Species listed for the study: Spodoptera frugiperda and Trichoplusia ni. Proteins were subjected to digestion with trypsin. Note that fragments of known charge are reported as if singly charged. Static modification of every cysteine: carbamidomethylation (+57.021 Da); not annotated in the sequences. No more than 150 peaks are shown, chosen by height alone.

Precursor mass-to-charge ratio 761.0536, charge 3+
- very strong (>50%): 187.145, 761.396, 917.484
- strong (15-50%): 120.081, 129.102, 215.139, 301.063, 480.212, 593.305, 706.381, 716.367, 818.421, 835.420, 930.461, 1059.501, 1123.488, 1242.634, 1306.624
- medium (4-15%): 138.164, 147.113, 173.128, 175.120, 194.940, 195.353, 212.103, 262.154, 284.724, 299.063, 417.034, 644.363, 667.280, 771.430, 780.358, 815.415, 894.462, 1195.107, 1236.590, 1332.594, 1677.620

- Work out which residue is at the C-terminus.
  Arginine, R.

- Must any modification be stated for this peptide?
  Yes. Mods: oxidation on M15.

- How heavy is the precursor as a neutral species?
  Computed: 2280.139 Da. Method: (m/z − 1.00728) × 3.

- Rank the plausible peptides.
  ELNHPNIVKLEDVLM(ox)EESR, probability 99%

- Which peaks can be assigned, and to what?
  * 175.120 = y1
* 215.139 = a2
* 262.154 = y2
* 644.363 = b11^2+
* 667.280 = y5
* 716.367 = y6-CH4SO
* 780.358 = y6
* 818.421 = b7
* 894.462 = y15^2+
* 917.484 = b8
* 930.461 = y8-CH4SO
* 1059.501 = y9-CH4SO
* 1123.488 = y9
* 1236.590 = y10

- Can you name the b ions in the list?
  b7, b8 and b11.

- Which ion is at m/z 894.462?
  It is y15^2+ at m/z 894.462: the last 15 residues (PNIVKLEDVLMEESR), charge 2+.

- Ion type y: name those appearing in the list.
  y1, y2, y5, y6, y9, y10 and y15.